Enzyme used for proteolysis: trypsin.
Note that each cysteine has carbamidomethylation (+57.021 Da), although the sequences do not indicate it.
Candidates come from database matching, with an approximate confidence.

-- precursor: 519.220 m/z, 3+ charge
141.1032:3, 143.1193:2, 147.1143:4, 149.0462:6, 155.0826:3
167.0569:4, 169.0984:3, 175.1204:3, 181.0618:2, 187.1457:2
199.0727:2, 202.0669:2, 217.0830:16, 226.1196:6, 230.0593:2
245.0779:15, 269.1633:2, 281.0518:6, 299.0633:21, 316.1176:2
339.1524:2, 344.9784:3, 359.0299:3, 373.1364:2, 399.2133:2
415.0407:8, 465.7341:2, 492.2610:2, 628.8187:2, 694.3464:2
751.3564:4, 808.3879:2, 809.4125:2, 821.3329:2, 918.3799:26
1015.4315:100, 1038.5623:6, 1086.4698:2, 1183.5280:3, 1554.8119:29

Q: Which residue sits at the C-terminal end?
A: Residue: arginine (R).

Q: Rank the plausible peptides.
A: DEAGPAPPCMMHSR 0.99

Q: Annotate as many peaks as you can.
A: 141.1032 is int(PA-CO), 155.0826 is int(GP), 169.0984 is int(PA), 175.1204 is y1, 217.0830 is a2, 226.1196 is int(AGP), 245.0779 is b2, 316.1176 is b3, 373.1364 is b4, 399.2133 is y3, 821.3329 is y6, 918.3799 is y7, 1015.4315 is y8, 1086.4698 is y9, 1183.5280 is y10

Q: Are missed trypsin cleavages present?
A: No missed sites.